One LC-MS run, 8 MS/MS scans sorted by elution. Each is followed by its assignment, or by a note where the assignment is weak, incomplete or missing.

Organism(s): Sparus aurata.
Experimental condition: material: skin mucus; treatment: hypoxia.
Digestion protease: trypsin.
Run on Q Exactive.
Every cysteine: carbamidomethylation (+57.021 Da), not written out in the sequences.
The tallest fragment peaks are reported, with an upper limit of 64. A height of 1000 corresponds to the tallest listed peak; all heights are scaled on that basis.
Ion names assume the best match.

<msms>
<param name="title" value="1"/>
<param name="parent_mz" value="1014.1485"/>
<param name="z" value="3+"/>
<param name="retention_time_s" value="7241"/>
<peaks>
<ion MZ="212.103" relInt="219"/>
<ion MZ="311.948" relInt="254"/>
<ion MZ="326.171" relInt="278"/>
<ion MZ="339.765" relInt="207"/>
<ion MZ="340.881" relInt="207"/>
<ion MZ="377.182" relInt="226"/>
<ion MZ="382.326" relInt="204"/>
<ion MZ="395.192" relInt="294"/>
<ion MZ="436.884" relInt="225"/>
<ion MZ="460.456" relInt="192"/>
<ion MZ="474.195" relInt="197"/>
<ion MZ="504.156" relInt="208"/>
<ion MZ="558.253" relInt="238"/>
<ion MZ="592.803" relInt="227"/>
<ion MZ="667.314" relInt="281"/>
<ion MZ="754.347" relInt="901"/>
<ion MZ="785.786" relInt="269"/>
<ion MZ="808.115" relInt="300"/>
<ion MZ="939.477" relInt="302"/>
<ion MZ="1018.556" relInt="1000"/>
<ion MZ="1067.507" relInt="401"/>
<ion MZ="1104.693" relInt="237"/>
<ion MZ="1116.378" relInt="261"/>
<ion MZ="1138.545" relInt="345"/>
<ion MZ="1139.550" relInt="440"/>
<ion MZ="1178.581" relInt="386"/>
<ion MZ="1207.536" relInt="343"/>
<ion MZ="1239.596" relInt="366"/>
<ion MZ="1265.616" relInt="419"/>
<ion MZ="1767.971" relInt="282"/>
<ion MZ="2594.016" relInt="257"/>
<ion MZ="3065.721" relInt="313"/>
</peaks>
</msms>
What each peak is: 667.314 (y5); 754.347 (y6); 1067.507 (y9); 1138.545 (y10); 1239.596 (y11); 1207.536 (b10); 326.171 (int(DPL)); 1139.550 (y10+i)
Candidates, best first:
1. EAYTEHIFTDPLGAQQTAEALSNYSQR: 0.60

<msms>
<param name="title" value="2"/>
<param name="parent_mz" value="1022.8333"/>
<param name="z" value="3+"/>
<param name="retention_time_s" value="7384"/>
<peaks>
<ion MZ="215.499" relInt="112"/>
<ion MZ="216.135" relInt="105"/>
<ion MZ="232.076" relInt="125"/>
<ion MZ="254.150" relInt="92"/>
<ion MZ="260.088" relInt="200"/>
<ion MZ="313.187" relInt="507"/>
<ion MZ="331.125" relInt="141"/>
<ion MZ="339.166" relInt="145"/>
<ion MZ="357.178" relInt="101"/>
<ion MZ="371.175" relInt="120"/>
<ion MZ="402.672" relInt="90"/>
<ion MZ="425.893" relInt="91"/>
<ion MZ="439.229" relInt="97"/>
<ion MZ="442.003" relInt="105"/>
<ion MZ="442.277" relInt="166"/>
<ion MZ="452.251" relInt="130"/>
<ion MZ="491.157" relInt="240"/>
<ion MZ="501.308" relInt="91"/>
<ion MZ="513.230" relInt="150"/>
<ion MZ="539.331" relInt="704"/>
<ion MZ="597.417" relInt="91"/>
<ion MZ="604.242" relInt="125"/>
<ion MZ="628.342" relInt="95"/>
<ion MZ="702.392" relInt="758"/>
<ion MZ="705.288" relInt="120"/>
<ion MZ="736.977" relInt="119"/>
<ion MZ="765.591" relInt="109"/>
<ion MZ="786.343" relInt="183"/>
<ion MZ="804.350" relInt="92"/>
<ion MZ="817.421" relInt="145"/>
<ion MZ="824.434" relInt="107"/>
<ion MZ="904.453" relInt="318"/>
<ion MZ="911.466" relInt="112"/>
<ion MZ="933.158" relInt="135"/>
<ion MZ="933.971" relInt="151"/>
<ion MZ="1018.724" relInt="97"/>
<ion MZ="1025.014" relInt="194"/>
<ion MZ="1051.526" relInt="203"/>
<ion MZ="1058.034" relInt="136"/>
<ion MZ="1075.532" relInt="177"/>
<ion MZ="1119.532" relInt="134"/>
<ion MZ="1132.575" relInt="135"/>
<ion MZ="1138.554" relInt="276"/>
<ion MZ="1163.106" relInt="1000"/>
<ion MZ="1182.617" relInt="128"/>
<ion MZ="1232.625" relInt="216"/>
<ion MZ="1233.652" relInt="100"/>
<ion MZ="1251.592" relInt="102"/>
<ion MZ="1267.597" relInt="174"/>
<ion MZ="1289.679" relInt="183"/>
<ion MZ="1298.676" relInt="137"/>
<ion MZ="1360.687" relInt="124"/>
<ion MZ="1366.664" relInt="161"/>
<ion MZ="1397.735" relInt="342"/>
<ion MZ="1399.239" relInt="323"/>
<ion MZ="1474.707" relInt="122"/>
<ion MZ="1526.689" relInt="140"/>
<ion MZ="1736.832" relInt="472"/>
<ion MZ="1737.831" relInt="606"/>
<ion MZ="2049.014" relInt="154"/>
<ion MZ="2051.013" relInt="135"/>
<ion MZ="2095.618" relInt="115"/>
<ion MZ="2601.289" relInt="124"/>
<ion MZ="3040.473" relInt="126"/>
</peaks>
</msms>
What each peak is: 442.277 (y4); 539.331 (y5); 702.392 (y6); 817.421 (y7); 904.453 (y8); 1051.526 (y9); 1138.554 (y10); 1267.597 (y11); 1366.664 (y12); 1526.689 (y13); 1736.832 (y15); 2049.014 (y18); 1025.014 (y18²⁺); 1075.532 (y19²⁺); 260.088 (b3); 331.125 (b4); 491.157 (b5); 604.242 (b6); 705.288 (b7); 804.350 (b8); 786.343 (b8-H2O); 216.135 (int(SK)); 232.076 (int(AC)); 313.187 (int(PSK)); 371.175 (int(PLC)); 1737.831 (y15+i)
Candidates, best first:
1. SGDACITVLTPSKPLCVESFSDYPPLGR: 0.99
Chemical formula: C134H212N34O44S2
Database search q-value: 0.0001

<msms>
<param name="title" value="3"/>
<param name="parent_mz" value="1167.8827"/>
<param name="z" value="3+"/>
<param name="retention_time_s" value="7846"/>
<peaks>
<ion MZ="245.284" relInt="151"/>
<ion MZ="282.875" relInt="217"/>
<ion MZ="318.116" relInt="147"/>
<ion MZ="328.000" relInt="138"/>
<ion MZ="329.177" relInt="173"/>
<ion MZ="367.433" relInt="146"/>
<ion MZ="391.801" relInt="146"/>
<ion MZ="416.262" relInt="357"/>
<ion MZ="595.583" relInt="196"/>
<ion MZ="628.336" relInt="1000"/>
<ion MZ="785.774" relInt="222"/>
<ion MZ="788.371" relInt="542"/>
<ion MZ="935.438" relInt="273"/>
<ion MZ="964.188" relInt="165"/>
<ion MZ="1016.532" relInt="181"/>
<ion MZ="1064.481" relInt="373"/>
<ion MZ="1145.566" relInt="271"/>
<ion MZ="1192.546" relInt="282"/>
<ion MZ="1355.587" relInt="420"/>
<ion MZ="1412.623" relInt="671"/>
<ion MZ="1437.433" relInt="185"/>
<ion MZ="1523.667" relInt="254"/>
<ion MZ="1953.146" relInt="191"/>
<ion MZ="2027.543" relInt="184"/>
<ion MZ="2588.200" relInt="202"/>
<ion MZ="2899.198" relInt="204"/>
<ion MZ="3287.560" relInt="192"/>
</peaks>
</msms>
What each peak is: 416.262 (y3); 628.336 (y5); 788.371 (y6); 935.438 (y7); 1064.481 (y8); 1192.546 (y9); 1355.587 (y10); 1412.623 (y11); 1016.532 (b9); 1145.566 (b10); 1523.667 (y12-NH3)
Candidates, best first:
1. KLSQDLETTEQLCSSLQQGYQEFCPDIQR: 0.90
Chemical formula: C147H233N41O54S2
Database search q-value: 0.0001

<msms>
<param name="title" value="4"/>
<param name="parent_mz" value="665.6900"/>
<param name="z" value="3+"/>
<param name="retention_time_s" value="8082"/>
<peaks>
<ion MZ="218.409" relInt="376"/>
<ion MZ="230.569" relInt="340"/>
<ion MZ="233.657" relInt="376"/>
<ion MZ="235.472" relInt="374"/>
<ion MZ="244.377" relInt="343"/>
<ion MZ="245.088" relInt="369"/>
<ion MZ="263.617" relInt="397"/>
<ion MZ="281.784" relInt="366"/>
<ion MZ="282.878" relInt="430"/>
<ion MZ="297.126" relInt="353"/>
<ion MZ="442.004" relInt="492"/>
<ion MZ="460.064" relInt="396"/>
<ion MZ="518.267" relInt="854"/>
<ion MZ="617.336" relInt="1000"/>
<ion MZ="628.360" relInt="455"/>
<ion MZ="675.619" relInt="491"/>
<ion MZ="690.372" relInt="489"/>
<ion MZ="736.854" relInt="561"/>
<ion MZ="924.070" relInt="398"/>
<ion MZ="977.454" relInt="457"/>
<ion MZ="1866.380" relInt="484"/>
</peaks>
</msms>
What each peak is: 518.267 (y5); 617.336 (y6); 628.360 (b5)
Candidates, best first:
1. FRPNIFQFTNIVSNAAR: 0.60

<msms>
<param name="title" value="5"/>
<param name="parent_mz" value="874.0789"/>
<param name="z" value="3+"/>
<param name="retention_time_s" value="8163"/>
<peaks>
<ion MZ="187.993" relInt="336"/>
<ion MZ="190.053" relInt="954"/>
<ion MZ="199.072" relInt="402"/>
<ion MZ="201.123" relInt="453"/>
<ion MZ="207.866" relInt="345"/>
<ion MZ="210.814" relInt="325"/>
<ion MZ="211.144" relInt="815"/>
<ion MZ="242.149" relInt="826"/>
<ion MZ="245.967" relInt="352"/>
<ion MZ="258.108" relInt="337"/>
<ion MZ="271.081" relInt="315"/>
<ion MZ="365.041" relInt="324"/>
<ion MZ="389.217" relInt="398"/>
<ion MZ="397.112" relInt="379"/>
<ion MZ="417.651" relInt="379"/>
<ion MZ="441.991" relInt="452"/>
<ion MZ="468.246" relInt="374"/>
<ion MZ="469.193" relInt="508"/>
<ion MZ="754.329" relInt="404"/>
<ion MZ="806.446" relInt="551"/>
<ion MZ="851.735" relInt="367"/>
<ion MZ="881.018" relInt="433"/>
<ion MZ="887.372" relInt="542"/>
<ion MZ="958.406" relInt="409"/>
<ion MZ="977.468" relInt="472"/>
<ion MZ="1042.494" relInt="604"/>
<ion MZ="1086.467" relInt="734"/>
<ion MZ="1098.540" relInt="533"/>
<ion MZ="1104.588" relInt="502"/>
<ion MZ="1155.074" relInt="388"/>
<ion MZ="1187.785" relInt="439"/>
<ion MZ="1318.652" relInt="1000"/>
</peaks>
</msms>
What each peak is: 468.246 (y4); 887.372 (y8); 958.406 (y9); 1086.467 (y11); 242.149 (b2); 389.217 (b3)
Candidates, best first:
1. LQFVDM(ox)ATGSLGQGLGAACGMAYTGK: 0.60

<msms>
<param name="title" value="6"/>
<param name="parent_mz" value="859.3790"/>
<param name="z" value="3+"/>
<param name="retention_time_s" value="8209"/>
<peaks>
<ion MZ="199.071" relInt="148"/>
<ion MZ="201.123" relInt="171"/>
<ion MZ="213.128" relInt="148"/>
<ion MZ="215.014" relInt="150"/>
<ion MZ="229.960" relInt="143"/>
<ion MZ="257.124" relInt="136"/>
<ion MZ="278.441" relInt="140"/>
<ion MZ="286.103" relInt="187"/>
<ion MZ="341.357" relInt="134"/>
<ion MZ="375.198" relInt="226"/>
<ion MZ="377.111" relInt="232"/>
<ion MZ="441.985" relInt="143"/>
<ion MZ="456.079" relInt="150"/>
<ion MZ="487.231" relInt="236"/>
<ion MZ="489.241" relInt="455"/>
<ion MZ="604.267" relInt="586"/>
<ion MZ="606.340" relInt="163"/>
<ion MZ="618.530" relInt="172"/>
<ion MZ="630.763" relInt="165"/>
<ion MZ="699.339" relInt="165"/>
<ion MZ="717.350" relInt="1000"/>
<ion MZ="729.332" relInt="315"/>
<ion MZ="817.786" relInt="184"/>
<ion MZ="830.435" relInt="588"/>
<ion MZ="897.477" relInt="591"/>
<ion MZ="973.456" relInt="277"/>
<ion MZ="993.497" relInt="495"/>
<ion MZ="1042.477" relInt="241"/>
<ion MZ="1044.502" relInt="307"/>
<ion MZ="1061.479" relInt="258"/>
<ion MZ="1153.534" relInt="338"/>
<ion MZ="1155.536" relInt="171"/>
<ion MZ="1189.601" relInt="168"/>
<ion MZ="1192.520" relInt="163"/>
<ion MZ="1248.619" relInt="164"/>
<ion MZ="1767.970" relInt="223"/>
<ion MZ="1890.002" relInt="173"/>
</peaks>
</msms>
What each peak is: 375.198 (y4); 489.241 (y5); 604.267 (y6); 717.350 (y7); 830.435 (y8); 993.497 (y9); 1153.534 (y10); 487.231 (b4); 729.332 (b6); 973.456 (b8); 699.339 (y7-H2O); 1042.477 (b9-H2O); 201.123 (int(LS)); 257.124 (int(QQ)); 377.111 (int(SEC))
Candidates, best first:
1. NPFQQNMLSM(ox)SECYILDNGGNK: 0.85
Chemical formula: C107H166N30O38S3
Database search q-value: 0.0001

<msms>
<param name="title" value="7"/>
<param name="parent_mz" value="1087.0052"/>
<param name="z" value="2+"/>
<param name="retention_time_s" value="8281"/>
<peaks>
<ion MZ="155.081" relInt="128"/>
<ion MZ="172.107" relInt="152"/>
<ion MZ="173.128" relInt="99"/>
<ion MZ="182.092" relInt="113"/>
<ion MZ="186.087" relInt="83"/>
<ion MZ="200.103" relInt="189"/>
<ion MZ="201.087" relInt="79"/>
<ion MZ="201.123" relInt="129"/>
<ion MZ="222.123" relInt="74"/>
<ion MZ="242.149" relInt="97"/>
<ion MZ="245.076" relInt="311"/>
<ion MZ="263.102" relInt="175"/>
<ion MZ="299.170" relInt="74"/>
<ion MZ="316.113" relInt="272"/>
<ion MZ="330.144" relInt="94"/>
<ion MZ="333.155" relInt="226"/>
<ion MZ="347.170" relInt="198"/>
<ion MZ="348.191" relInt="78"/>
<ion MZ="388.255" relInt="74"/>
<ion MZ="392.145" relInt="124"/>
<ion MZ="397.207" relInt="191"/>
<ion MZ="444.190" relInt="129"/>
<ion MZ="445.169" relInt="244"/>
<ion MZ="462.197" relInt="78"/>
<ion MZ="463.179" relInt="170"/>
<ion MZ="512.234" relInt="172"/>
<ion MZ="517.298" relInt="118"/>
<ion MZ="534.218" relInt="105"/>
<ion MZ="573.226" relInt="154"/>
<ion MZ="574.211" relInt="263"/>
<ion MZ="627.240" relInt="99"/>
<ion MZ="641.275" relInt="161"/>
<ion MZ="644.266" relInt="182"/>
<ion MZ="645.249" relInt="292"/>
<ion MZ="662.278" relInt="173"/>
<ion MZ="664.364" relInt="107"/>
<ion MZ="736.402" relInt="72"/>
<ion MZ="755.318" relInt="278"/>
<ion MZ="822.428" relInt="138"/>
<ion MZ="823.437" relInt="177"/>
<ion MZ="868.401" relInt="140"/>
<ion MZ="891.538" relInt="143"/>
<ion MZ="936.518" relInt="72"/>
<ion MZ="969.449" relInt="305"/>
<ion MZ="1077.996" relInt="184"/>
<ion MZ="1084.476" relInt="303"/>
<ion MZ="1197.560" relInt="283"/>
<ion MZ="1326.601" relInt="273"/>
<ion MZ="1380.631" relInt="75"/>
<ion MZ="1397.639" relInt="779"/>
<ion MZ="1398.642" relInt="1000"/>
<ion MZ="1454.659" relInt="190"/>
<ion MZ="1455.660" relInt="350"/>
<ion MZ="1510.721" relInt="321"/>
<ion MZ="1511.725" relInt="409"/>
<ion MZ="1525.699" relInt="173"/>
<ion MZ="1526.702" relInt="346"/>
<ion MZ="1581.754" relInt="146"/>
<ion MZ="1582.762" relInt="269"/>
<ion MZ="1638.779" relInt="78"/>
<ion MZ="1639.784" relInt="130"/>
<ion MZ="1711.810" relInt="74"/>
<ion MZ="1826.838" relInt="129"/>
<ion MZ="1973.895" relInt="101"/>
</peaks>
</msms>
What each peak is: 397.207 (y3); 512.234 (y4); 641.275 (y5); 755.318 (y6); 868.401 (y7); 969.449 (y8); 1084.476 (y9); 1197.560 (y10); 1326.601 (y11); 1397.639 (y12); 1510.721 (y13); 1581.754 (y14); 200.103 (b2); 347.170 (b3); 462.197 (b4); 662.278 (b6); 182.092 (b2-H2O); 330.144 (b3-NH3); 444.190 (b4-H2O); 445.169 (b4-NH3); 573.226 (b5-H2O); 574.211 (b5-NH3); 644.266 (b6-H2O); 645.249 (b6-NH3); 172.107 (a2); 201.087 (int(EA)); 245.076 (int(DE)); 263.102 (int(FD)); 316.113 (int(DEA)); 392.145 (int(FDE)); 463.179 (int(AFDE)); 1398.642 (y12+i); 1511.725 (y13+i); 1582.762 (y14+i)
Candidates, best first:
1. QAFDEAIAELDTLNEDSYK as its M+1 isotope: 0.90
Chemical formula: C94H142N22O37
Apparently also in the isolation window: SLFGQLAGGDCEISAFELQK, charge 2, m/z 1085.53; its peaks: 201.123 (b2); 348.191 (b3); 388.255 (y3); 517.298 (y4); 664.364 (y5); 822.428 (y7)

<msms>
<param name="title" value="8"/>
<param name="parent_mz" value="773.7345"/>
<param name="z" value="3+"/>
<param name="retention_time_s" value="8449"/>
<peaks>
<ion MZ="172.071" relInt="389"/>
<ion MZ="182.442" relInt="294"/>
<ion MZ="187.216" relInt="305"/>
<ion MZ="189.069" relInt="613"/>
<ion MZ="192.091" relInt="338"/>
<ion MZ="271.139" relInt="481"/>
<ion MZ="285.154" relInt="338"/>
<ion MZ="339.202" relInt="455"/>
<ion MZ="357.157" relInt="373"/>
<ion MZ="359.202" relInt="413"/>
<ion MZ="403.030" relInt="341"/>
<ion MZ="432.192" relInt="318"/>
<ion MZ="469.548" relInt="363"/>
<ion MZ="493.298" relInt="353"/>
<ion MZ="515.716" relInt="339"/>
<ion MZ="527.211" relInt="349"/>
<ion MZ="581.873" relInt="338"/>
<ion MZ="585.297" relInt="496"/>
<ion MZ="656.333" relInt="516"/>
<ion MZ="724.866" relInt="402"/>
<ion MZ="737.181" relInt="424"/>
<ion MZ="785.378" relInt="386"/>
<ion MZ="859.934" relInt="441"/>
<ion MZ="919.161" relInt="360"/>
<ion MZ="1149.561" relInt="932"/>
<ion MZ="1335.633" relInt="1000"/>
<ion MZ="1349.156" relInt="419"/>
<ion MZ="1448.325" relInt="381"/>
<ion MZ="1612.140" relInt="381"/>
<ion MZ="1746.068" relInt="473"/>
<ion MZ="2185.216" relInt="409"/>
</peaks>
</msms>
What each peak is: 359.202 (y3); 585.297 (y5); 656.333 (y6); 785.378 (y7); 1149.561 (y11); 1335.633 (y12); 724.866 (y13²⁺); 859.934 (y16²⁺); 189.069 (b2); 271.139 (int(GNV)); 285.154 (int(LGN))
Candidates, best first:
1. MGLSVLGNVIWGGLHEAPEPSR: 0.90
Chemical formula: C103H163N29O30S
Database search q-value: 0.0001